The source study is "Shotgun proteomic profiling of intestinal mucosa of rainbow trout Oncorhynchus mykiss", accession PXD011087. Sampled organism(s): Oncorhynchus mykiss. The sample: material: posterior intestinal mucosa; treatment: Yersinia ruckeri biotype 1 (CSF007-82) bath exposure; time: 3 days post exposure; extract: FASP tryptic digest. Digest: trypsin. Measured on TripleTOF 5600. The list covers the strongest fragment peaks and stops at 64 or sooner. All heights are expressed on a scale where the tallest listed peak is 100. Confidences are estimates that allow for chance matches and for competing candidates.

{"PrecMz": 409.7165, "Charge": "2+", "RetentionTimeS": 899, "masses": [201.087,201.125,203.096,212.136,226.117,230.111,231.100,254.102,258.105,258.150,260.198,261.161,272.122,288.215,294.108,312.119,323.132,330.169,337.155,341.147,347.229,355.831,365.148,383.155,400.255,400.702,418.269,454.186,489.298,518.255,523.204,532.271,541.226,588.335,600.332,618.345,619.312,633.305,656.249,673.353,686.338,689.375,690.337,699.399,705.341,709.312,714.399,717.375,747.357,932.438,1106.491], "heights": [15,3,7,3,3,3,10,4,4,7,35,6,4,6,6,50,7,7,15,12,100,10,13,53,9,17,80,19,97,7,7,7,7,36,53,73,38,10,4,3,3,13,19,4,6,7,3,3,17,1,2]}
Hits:
  EAEAASIK 0.99
Mods: none
Elemental formula: C34H59N9O14
Monoisotopic mass: 817.4181 Da
Mass error: +0.4 ppm
Explained intensity: 66%
Neutral mass: 817.418 Da
Order not fixed by the main ion series: I7-K8
Annotated peaks: 201.09 b2; 201.13 y4-NH3 2+; 260.20 y2; 272.12 internal AEA; 312.12 b3-H2O; 347.23 y3; 383.16 b4-H2O; 400.26 y4-H2O; 418.27 y4; 454.19 b5-H2O; 489.30 y5; 541.23 b6-H2O; 600.33 y6-H2O; 618.35 y6; 689.38 y7